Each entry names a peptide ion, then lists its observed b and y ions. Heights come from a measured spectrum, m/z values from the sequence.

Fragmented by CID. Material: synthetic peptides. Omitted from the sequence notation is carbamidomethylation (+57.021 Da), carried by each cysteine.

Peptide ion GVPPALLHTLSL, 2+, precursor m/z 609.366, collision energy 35
531.321 ... 100 <y(10)++>
543.819 ... 3 <b(11)++>
570.325 ... 1 <y(5)>
580.856 ... 5 <y(11)++>
964.583 ... 1 <y(9)>
999.599 ... 2 <b(10)>
1061.635 ... 1 <y(10)>

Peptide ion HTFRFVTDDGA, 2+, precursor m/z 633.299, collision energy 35
239.114 ... 15 <b(2)>
262.103 ... 4 <y(3)>
377.130 ... 2 <y(4)>
386.182 ... 2 <b(3)>
394.714 ... 4 <b(6)++>
445.238 ... 13 <b(7)++>
478.178 ... 22 <y(5)>
502.751 ... 66 <b(8)++>
514.246 ... 3 <y(9)++>
542.283 ... 14 <b(4)>
560.265 ... 100 <b(9)++>
564.770 ... 3 <y(10)++>
577.246 ... 4 <y(6)>
588.775 ... 89 <b(10)++>
689.352 ... 7 <b(5)>
724.315 ... 4 <y(7)>
788.420 ... 37 <b(6)>
880.416 ... 6 <y(8)>
889.468 ... 10 <b(7)>
1004.495 ... 14 <b(8)>
1027.484 ... 40 <y(9)>
1119.522 ... 3 <b(9)>
1128.532 ... 25 <y(10)>

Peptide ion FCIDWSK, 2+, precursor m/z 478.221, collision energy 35
234.145 ... 2 <y(2)>
308.106 ... 41 <b(2)>
404.687 ... 6 <y(6)++>
420.224 ... 12 <y(3)>
421.190 ... 6 <b(3)>
535.251 ... 21 <y(4)>
536.217 ... 9 <b(4)>
648.335 ... 100 <y(5)>
808.366 ... 13 <y(6)>
809.329 ... 3 <b(6)>

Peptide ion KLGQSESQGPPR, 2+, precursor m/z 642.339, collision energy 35
242.186 ... 6 <b(2)>
272.172 ... 3 <y(2)>
299.208 ... 4 <b(3)>
365.690 ... 6 <b(7)++>
369.224 ... 16 <y(3)>
385.693 ... 2 <y(7)++>
426.246 ... 32 <y(4)>
427.266 ... 8 <b(4)>
458.230 ... 2 <b(9)++>
493.239 ... 3 <y(9)++>
514.298 ... 7 <b(5)>
521.749 ... 4 <y(10)++>
554.305 ... 12 <y(5)>
555.283 ... 4 <b(11)++>
578.291 ... 27 <y(11)++>
730.373 ... 5 <b(7)>
770.379 ... 22 <y(7)>
857.411 ... 44 <y(8)>
858.432 ... 26 <b(8)>
915.453 ... 9 <b(9)>
985.470 ... 12 <y(9)>
1012.506 ... 5 <b(10)>
1042.491 ... 100 <y(10)>
1109.559 ... 3 <b(11)>
1155.575 ... 47 <y(11)>

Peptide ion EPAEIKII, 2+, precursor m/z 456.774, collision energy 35
132.102 ... 7 <y(1)>
227.103 ... 3 <b(2)>
243.686 ... 3 <y(4)++>
245.186 ... 12 <y(2)>
298.140 ... 3 <b(3)>
308.207 ... 1 <y(5)++>
334.684 ... 50 <b(6)++>
343.726 ... 35 <y(6)++>
373.281 ... 41 <y(3)>
391.226 ... 100 <b(7)++>
392.252 ... 57 <y(7)++>
427.182 ... 9 <b(4)>
486.365 ... 13 <y(4)>
540.266 ... 4 <b(5)>
615.408 ... 2 <y(5)>
668.361 ... 10 <b(6)>
686.445 ... 2 <y(6)>
781.445 ... 7 <b(7)>
783.497 ... 1 <y(7)>